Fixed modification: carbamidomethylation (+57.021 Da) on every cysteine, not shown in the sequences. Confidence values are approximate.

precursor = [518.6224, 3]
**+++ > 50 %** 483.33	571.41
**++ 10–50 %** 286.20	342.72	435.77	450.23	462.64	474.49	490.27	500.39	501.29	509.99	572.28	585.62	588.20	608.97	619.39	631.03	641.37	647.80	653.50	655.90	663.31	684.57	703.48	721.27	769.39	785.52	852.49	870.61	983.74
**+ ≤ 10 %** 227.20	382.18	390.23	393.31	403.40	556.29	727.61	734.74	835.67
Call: ILEGQDITLPELGR
Match probability: 99%
Next best: none close
Calculated monoisotopic mass: 1552.8461 Da
Error: -0.5 ppm
Bond coverage: 7 of 13
Taxon: Staphylococcus aureus
Precursor neutral mass: 1552.845 Da
Assignments: b2 (227.20), y5^2+ (286.20), y7^2+ (393.31), b8^2+ (435.77), y8^2+ (450.23), y4 (474.49), b9-H2O^2+ (483.33), y5 (571.41), y5 isotope (572.28), y6 (684.57), y13^2+ (721.27), b7 (769.39), y7 (785.52), b8-H2O (852.49), b8 (870.61), b9 (983.74)

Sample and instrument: The biological source of the sample is Staphylococcus aureus subsp. aureus str. Newman. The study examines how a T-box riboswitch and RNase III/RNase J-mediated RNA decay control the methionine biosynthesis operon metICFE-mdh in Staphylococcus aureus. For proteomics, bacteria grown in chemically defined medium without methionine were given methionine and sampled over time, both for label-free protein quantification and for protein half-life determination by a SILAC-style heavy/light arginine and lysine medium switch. The sample: strain: Newman; material: cells; medium: chemically defined medium without methionine; treatment: methionine addition after methionine deprivation; dose: 10 mM methionine. Digestion of the proteins employed trypsin. Fragment m/z values are accurate only to about 0.5.